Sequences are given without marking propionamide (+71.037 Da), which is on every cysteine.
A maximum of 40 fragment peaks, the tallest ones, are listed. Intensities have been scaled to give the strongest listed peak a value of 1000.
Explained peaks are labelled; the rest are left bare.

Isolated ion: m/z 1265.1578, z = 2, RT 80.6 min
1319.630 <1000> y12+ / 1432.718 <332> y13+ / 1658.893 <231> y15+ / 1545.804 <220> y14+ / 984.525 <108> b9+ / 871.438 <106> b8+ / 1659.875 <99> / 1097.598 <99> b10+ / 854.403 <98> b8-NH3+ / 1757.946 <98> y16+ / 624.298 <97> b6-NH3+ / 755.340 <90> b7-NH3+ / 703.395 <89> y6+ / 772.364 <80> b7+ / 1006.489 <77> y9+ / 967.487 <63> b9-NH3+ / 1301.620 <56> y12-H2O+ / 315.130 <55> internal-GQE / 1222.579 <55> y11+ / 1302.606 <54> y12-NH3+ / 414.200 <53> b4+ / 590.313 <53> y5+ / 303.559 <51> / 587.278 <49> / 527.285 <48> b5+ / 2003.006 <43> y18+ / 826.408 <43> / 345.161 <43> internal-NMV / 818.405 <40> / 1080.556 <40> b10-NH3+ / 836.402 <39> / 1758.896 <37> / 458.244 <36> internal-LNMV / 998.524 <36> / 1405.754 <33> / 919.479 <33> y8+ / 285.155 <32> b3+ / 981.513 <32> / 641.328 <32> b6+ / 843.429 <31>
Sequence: VGQELNMVILLPSESTDLNTVEK [very high, 99%]
Theoretical neutral mass: 2528.3044 Da
Precursor error: -1.3 ppm
Cleavages seen: 14 of 22
Precursor neutral mass: 2528.301 Da
Peptide ends: one end was not made by the enzyme
Stretches of unproven order: V1-Q3, S13-E14, T16-D17, N19-K23

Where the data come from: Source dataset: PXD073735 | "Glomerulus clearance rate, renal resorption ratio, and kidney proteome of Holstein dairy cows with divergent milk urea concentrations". The analysed material came from Bos taurus. Peptides were produced with trypsin as the protease. Instrument of acquisition: Q Exactive HF.